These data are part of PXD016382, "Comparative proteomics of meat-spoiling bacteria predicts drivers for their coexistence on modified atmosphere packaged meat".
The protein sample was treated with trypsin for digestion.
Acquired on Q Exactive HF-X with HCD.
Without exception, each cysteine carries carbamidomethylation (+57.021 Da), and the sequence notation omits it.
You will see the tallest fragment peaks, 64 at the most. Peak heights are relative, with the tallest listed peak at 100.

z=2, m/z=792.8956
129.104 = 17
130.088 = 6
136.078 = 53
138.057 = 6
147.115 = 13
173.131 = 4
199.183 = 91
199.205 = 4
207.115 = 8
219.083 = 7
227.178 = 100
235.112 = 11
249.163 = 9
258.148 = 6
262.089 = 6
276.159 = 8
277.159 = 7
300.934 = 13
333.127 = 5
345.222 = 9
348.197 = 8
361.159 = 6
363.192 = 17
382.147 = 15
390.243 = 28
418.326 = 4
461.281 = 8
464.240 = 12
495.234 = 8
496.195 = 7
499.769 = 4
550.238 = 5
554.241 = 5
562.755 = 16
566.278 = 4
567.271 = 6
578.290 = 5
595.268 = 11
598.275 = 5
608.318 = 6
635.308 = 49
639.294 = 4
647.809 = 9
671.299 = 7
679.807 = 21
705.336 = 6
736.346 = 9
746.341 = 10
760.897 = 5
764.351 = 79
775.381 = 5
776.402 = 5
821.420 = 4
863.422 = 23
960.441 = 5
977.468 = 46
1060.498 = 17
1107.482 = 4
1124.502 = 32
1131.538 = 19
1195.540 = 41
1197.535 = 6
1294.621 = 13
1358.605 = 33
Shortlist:
1. ILYAM[Oxidation]NVEGNTSEK (confidence 0.99)
Chemical formula: C67H109N17O25S
Calculated mass: 1583.7501 Da
Mass error: +16.7 ppm
Intensity explained: 90%
Bond coverage: 13 of 13
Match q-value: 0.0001
Protein match: DNA topoisomerase 4 subunit A (parC, A0AAW9JUK9)
Position in protein: 47-60
Organism: Carnobacterium maltaromaticum
Marked peaks:
ion	m/z
y(1)-H2O	129.104
y(1)-NH3	130.088
imm(Y)	136.078
y(1)	147.115
a(2)	199.183
int YA-CO	207.115
int AM[Oxidation]	219.083
b(2)	227.178
int YA	235.112
int LY-CO	249.163
y(2)-H2O	258.148
int M[Oxidation]N	262.089
y(2)	276.159
int LY	277.159
int AM[Oxidation]N	333.127
int LYA	348.197
int M[Oxidation]NV	361.159
y(3)	363.192
int YAM[Oxidation]	382.147
b(3)	390.243
b(4)	461.281
y(4)	464.240
int LYAM[Oxidation]	495.234
int YAM[Oxidation]N	496.195
y(10)-NH3 2+	554.241
y(10) 2+	562.755
y(11)-CH4SO 2+	566.278
y(5)	578.290
y(11) 2+	598.275
b(5)	608.318
y(6)	635.308
y(12)-CH4SO 2+	647.809
y(12)-NH3 2+	671.299
y(12) 2+	679.807
b(6)-NH3	705.336
y(13) 2+	736.346
y(7)-H2O	746.341
prec-CH4SO 2+	760.897
y(7)	764.351
y(8)	863.422
y(9)-NH3	960.441
y(9)	977.468
y(10)-CH4SO	1060.498
y(10)-NH3	1107.482
y(10)	1124.502
y(11)-CH4SO	1131.538
y(11)	1195.540
y(12)	1358.605